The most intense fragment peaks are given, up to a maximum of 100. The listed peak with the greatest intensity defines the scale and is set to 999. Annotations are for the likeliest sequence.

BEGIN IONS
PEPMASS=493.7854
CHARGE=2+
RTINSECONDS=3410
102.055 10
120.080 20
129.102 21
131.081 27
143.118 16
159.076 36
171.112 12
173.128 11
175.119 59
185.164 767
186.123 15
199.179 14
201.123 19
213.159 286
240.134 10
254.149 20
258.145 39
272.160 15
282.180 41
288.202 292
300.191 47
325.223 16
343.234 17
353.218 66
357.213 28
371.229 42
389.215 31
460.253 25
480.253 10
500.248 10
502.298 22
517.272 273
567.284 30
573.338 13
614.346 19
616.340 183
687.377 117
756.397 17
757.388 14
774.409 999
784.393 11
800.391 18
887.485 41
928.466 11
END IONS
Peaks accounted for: 131.08 -> int SA-CO | 143.12 -> int AV-CO | 159.08 -> int SA | 171.11 -> int AV | 173.13 -> int IS-CO | 175.12 -> y1 | 185.16 -> a2 | 201.12 -> int IS | 213.16 -> b2 | 240.13 -> int SAV-H2O | 254.15 -> int ISA-H2O | 258.15 -> int SAV | 272.16 -> int ISA | 282.18 -> b3-H2O | 288.20 -> y2 | 300.19 -> b3 | 343.23 -> a4 | 353.22 -> b4-H2O | 371.23 -> b4 | 460.25 -> y4 | 500.25 -> y5-NH3 | 517.27 -> y5 | 616.34 -> y6 | 687.38 -> y7 | 756.40 -> y8-H2O | 757.39 -> y8-NH3 | 774.41 -> y8 | 887.49 -> y9
Top candidate: VISAVGGDIR - firm
Modifications: none
Calculated mass: 985.5556 Da
Share of listed intensity explained: 92%
Measured neutral mass: 985.556 Da
Order not fixed by the main ion series: G7-D8
Apparently also in the isolation window: QFM(ox)KPEEALVDR (3+), giving 389.22 -> y3 | 502.30 -> y4 | 573.34 -> y5 | 928.47 -> y8

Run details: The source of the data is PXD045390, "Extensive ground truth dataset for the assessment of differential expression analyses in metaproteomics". Digestion was done with trypsin. Instrument and fragmentation method: Orbitrap Exploris 480, HCD.